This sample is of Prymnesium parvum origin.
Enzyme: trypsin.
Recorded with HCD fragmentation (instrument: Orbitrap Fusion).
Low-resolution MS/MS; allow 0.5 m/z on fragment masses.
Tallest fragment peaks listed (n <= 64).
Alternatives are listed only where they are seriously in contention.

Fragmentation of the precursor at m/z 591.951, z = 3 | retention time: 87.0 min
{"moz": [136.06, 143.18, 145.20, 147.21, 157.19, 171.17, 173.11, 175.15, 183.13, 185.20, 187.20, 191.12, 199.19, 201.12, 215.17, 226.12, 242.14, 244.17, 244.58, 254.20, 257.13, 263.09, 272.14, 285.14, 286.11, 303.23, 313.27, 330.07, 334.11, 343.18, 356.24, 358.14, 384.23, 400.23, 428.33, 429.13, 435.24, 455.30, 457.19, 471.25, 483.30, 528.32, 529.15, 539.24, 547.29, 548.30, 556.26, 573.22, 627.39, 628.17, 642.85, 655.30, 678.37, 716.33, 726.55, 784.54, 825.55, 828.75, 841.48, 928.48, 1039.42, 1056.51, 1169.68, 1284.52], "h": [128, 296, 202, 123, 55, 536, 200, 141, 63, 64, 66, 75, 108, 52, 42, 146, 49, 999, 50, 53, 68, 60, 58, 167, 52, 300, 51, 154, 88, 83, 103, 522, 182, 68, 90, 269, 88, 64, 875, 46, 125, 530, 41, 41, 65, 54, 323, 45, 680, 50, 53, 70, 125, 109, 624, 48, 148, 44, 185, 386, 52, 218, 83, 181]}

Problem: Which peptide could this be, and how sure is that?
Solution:
  VATAFDLQSYMEDKR: near certain

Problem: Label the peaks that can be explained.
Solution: {"136.06": "Imm-Y", "143.18": "a2", "157.19": "y1-H2O", "171.17": "b2", "175.15": "y1", "244.17": "a3", "254.20": "b3-H2O", "272.14": "b3", "285.14": "y2-H2O", "303.23": "y2", "343.18": "b4", "400.23": "y3-H2O", "429.13": "y10+++", "547.29": "y4", "642.85": "y10++", "678.37": "y5", "716.33": "y11++", "841.48": "y6", "928.48": "y7", "1056.51": "y8", "1169.68": "y9", "1284.52": "y10"}

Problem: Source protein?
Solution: Geranylgeranyl diphosphate synthase (AB1Y20_020703, A0AB34JU98), residues 35 to 49.

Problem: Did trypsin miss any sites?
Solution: The enzyme failed to cut after K14, giving a count of 1.

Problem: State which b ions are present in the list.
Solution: b2, b3 and b4.

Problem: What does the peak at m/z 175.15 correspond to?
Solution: For m/z 175.15, the assignment is y1: the last residue (R), charge 1+.